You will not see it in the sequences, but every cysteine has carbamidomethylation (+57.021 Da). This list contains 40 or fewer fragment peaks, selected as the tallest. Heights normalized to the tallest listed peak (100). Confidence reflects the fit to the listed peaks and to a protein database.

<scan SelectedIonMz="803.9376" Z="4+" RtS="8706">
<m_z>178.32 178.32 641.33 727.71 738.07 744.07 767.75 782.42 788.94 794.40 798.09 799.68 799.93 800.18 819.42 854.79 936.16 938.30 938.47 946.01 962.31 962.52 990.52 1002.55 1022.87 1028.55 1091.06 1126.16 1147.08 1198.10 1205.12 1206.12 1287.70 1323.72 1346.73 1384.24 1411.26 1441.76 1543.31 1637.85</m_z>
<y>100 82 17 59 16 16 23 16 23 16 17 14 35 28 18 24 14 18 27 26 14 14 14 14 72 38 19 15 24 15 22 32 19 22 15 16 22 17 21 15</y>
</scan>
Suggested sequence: LTTNHGDIVIELNAEKAPITVANFIEYVK
Match confidence: 0.40
Could also be: LTTNHGDIVLELNAEKAPITVANFIEYVK (0.40); LTTNHGDIVLELNAEKAPLTVANFIEYVK (0.10)
Leucine and isoleucine cannot be told apart here.
Annotation, assuming the first: {"641.33": "c6", "744.07": "b21+++", "767.75": "b22+++", "782.42": "z6", "788.94": "z14++", "799.68": "precursor-NH3++++", "799.93": "precursor-NH3++++ M+1", "800.18": "precursor-NH3++++ M+2", "819.42": "c15++", "854.79": "b24+++", "946.01": "z17++", "1002.55": "z18++", "1022.87": "b28+++", "1028.55": "c28+++", "1323.72": "c12", "1346.73": "c25++", "1384.24": "z25++", "1411.26": "c26++", "1637.85": "c15"}

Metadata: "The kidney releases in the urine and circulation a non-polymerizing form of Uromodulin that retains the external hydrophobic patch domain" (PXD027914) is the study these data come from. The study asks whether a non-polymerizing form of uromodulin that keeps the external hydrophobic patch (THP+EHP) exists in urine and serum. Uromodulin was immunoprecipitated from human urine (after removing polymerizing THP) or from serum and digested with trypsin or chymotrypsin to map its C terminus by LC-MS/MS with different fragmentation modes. Sample details: organism: Homo sapiens; method: Orbitrap Fusion Lumos, trypsin digest, EThcD. The digesting enzyme was trypsin. The experiment used EThcD for fragmentation.